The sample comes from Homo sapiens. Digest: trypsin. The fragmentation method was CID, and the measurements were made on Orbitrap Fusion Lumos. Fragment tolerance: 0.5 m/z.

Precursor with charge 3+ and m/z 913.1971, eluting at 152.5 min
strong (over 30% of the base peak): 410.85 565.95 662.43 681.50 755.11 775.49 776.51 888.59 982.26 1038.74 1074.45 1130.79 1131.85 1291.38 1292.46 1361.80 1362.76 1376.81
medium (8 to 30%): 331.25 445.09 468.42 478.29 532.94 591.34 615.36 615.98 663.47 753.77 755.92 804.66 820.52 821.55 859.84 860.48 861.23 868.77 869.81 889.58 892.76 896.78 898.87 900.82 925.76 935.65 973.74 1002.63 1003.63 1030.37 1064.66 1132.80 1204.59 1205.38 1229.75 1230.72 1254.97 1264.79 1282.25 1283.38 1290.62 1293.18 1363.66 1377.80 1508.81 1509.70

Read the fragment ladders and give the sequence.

The uncharged mass of the precursor at m/z 913.1971 (3+) is 2736.569 Da.

The y-ion series, read from the C-terminus, with a start of 19.018 (water plus a proton):
y ion 820.52: +801.50 = a gap that this step does not resolve
y ion 935.65: +115.13 = D
y ion 1064.66: +129.01 = E
y ion 1264.79: +200.13 = a gap, perhaps A + E, or L/I + S, or T + V
y ion 1361.80: +97.01 = P
y ion 1508.81: +147.01 = F
Last y ion to whole peptide (MH+): 1228.77 = a gap that this step does not resolve

For the b series, read from the N-terminus and start from a proton (1.007):
b1 331.25: +330.24 = T with the terminal +229.16
b2 478.29: +147.04 = F
b3 591.34: +113.05 = L/I
b4 662.43: +71.09 = A
b5 775.49: +113.06 = L/I
b6 888.59: +113.10 = L/I
b7 1002.63: +114.04 = N
b9 1229.75: +227.12 = a gap, perhaps A + R, or L/I + N, or Q + V
b10 1376.81: +147.06 = F

What the steps support is [TMT6plex]-TFLALLN[gap 227.12]FP[gap 200.13]ED[gap 801.50]; they leave the rest open. L stands for leucine or isoleucine, which have the same mass.

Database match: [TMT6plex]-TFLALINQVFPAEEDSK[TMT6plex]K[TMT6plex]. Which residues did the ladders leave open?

227.12: QV, 227.127 by calculation
200.13: AE, 200.080 by calculation
801.50: SK[TMT6plex]K[TMT6plex], 801.548 by calculation
Its calculated mass is 2736.567 Da, and the precursor gives 2736.569.

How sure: secure
Marked peaks: 681.50 -> y8++ | 775.49 -> b5 | 1361.80 -> y8 | 755.11 -> y9++ | 888.59 -> b6 | 1362.76 -> y8 isotope | 662.43 -> b4 | 410.85 -> y3++ | 1130.79 -> y16++ | 982.26 -> y13++ | 1038.74 -> y14++ | 1074.45 -> y15++ | 1376.81 -> b10 | 776.51 -> b5 isotope | 565.95 -> b8++ | 889.58 -> b6 isotope | 1508.81 -> y9 | 1229.75 -> b9 | 591.34 -> b3 | 925.76 -> y12++ | 1377.80 -> b10 isotope | 1509.70 -> y9 isotope | 1002.63 -> b7 | 820.52 -> y3 | 663.47 -> b4 isotope | 804.66 -> y10++ | 1064.66 -> y5 | 1230.72 -> b9 isotope | 1204.59 -> y17++ | 532.94 -> y5++ | 868.77 -> y11++ | 478.29 -> b2 | 615.36 -> b9++ | 821.55 -> y3 isotope | 1264.79 -> y7 | 1003.63 -> b7 isotope | 935.65 -> y4 | 468.42 -> y4++ | 331.25 -> b1